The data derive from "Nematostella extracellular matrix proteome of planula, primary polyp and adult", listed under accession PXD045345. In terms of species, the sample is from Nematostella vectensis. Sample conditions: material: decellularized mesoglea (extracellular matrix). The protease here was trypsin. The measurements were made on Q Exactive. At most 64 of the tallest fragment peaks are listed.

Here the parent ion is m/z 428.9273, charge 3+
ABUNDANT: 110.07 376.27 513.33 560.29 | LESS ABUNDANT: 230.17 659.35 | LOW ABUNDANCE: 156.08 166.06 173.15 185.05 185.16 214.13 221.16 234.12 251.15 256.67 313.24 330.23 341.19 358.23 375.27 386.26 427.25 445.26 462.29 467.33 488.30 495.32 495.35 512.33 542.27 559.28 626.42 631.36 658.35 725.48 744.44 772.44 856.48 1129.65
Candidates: {"[TMT6plex]-QSDVIHK[TMT6plex]": 0.99}
Mods: a TMT 6/10/11-plex tag on the N-terminus and a TMT 6/10/11-plex tag on K7
Monoisotopic mass: 1283.7603 Da
Precursor error: -0.2 ppm
Cleavages seen: 6 of 6
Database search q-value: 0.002
Source protein: Vitellogenin (NEMVEDRAFT_v1g205229, A7S177)
Peptide ends: one end was not made by the enzyme
Stretches of unproven order: none
Interpreted peaks:
560.29	b(3)
513.33	y(2)
110.07	Imm-H
376.27	y(1)
659.35	b(4)
230.17	intact tag
772.44	b(5)
626.42	y(3)
358.23	b(1)
495.32	y(2)-H2O
631.36	a(4)
445.26	b(2)
542.27	b(3)-H2O
744.44	a(5)
427.25	b(2)-H2O
330.23	a(1)
251.15	int(IH)
725.48	y(4)